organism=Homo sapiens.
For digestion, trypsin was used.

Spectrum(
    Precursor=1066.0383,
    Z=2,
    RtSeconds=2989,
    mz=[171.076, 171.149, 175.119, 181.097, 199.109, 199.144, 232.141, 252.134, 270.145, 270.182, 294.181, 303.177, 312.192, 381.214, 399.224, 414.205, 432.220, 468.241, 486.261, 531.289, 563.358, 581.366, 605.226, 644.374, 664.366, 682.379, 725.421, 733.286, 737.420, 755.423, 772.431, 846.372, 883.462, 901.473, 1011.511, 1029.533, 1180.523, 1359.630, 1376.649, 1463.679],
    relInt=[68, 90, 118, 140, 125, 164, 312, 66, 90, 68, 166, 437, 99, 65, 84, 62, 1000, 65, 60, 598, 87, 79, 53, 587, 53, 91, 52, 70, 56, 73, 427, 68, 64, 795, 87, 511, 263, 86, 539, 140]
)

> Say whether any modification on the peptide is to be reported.
Yes, modified as follows: trioxidation on C11.

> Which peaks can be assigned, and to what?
{"175.119": "y1", "232.141": "y2", "303.177": "y3", "432.220": "y4", "531.289": "y5", "644.374": "y6", "772.431": "y7", "901.473": "y8", "1029.533": "y9", "1180.523": "y10", "1376.649": "y12", "1463.679": "y13", "199.144": "b2", "270.182": "b3", "581.366": "b6", "755.423": "b8", "883.462": "y8-H2O", "563.358": "b6-H2O", "737.420": "b8-H2O", "171.149": "a2", "181.097": "int. PT-H2O", "199.109": "int. PT", "252.134": "int. APT-H2O", "270.145": "int. APT", "294.181": "int. PTI-H2O", "312.192": "int. PTI", "399.224": "int. PTIS", "605.226": "int. PVC[Trioxidation]QE", "733.286": "int. PVC[Trioxidation]QEQ"}

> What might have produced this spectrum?
VVAPTISSPVC[Trioxidation]QEQLVEAGR (prob. 90%)